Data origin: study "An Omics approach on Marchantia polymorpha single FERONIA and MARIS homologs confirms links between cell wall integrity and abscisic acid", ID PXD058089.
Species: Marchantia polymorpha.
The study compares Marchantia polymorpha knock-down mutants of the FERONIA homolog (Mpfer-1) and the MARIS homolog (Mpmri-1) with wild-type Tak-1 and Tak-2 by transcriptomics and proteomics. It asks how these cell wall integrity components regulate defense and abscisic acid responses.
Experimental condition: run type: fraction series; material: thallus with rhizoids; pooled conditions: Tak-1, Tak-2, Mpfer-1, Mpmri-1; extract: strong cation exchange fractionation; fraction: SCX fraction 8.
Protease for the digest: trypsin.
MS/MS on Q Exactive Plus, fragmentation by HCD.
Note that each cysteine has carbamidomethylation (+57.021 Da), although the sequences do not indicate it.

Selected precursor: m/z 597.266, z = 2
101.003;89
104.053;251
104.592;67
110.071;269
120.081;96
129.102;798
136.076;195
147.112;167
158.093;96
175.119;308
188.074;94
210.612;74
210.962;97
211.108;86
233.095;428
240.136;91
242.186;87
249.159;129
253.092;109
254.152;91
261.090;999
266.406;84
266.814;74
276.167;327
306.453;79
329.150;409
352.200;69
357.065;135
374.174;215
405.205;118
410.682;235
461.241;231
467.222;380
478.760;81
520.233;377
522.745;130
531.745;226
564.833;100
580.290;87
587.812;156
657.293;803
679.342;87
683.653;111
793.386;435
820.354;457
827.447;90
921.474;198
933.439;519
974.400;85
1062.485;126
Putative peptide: MELYHDETR
ID confidence: 99%
Mods: none
Formula: C50H76N14O18S
Monoisotopic mass: 1192.5183 Da
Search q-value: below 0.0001
Observed mass: 1192.517 Da
Residues whose order the peaks leave open: none
Fragment ions:
y(1) 175.119
y(2) 276.167
y(3) 405.205
y(4) 520.233
y(5) 657.293
y(5)^2 329.150
y(6) 820.354
y(6)^2 410.682
y(7) 933.439
y(7)^2 467.222
y(8) 1062.485
y(8)^2 531.745
b(2) 261.090
b(3) 374.174
y(1)-NH3 158.093
y(8)-H2O^2 522.745
a(2) 233.095
int(HD) 253.092
immonium M 104.053
immonium H 110.071
immonium Y 136.076